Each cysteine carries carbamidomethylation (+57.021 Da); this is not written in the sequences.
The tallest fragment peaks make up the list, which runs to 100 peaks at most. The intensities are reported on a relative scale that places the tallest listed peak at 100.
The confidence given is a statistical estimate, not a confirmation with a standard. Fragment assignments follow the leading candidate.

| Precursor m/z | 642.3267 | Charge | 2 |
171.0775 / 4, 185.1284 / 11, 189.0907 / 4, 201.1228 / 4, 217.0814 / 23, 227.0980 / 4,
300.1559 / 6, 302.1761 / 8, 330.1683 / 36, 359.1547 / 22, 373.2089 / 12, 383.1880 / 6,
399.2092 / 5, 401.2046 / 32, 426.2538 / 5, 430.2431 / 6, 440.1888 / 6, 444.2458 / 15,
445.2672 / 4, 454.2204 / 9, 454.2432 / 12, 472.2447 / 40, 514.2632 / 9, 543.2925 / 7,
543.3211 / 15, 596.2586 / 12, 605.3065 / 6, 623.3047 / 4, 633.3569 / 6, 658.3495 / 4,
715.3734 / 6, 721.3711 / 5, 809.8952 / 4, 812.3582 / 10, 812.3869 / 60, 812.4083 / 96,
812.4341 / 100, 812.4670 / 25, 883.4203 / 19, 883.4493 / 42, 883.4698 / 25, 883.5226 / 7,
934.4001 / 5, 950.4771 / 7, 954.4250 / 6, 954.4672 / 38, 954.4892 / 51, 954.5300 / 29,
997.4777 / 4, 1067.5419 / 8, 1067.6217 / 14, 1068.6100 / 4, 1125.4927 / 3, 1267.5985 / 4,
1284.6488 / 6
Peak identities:
y3 +PEK: 373.21
y5 +IG: 543.32
y6 +D: 658.35
y7 +G: 715.37
y8 +P: 812.41
y9 +A: 883.45
y10 +A: 954.49
b2 +TD: 217.08
b3 +I: 330.17
b4 +A: 401.20
b5 +A: 472.24
b4-H2O: 383.19
a2: 189.09
a3: 302.18
a5: 444.25
internal-IA: 185.13
internal-DIA: 300.16
Likeliest peptide: TDIAAPGDIGPEK
ID confidence: very high, 99%
Close rivals: none found
Calculated monoisotopic mass: 1282.6405 Da; Share of listed intensity explained: 44%; Backbone bonds with an ion: 8 of 12

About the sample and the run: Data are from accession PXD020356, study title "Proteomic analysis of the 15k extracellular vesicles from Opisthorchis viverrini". Species of origin: Opisthorchis viverrini. Experimental condition: material: extracellular vesicles pelleting at 15,000 g (microvesicles); extract: EV cargo (luminal) proteins. Cleavage enzyme: trypsin. Measurements were performed with TripleTOF 6600 as the instrument.